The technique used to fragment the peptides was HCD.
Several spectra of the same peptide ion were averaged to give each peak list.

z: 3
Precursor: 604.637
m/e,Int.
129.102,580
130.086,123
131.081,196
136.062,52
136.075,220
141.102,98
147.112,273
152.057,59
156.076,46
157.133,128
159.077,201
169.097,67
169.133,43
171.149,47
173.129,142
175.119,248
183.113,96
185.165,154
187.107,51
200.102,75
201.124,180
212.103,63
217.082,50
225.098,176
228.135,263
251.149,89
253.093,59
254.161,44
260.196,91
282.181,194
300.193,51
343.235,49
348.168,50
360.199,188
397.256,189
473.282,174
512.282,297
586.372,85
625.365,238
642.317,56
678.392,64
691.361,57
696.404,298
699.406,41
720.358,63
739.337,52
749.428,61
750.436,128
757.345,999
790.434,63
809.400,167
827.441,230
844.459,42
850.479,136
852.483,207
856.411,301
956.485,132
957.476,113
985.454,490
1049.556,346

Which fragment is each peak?
m/z 757.345: b7
m/z 129.102: y1-H2O
m/z 985.454: b9
m/z 856.411: b8
m/z 696.404: y6
m/z 512.282: y4
m/z 147.112: y1
m/z 625.365: y5
m/z 827.441: y7
m/z 397.256: y3
m/z 225.098: internal-N(+0.98)H-CO
m/z 956.485: y8
m/z 130.086: y1-NH3
m/z 957.476: y8 13C
m/z 260.196: y2
m/z 251.149: internal-HI
m/z 169.097: internal-VS-H2O
m/z 253.093: internal-N(+0.98)H
m/z 642.317: b6
m/z 739.337: b7-H2O
m/z 187.107: internal-VS
m/z 254.161: b2

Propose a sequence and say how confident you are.
- RPVSSDDVEMAIN(+0.98)HIK 0.99

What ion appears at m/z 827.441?
The peak at m/z 827.441 belongs to y7, i.e. the last 7 residues (MAINHIK), charge 1+.

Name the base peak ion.
The annotation at m/z 757.345 is b7, which stands for the first 7 residues (RPVSSDD), charge 1+.

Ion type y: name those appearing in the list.
y1, y2, y3, y4, y5, y6, y7 and y8.

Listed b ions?
b2, b6, b7, b8 and b9.